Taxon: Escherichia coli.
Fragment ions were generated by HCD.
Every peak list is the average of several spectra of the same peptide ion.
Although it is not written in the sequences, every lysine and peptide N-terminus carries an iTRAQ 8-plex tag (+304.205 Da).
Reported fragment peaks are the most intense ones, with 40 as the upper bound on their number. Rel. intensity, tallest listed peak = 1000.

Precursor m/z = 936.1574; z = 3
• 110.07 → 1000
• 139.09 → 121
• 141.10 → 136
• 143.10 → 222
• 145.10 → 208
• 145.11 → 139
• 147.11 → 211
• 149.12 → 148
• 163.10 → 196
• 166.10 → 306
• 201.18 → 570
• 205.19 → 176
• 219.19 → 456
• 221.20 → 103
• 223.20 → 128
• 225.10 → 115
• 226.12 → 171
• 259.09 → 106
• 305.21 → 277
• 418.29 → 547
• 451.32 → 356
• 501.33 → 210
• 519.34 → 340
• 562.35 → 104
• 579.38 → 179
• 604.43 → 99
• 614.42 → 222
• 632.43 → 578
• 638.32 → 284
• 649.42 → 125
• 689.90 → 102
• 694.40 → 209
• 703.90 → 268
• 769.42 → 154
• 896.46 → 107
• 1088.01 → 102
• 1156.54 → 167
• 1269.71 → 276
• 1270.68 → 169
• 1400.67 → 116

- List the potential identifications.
  LTLPPGATVDHMLMESDDQK
Match confidence: 0.99

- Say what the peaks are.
  - immonium H, 110.07
- b3, 632.43
- b1, 418.29
- y1, 451.32
- b2, 519.34
- tag ion, 305.21
- b11(2+), 703.90
- b3-H2O, 614.42
- b2-H2O, 501.33
- y3, 694.40
- y2, 579.38
- int(PGA), 226.12
- y7, 1156.54
- b12(2+), 769.42
- y9, 1400.67
- y5, 896.46
- y2-NH3, 562.35
- y17(2+), 1088.01
- a3, 604.43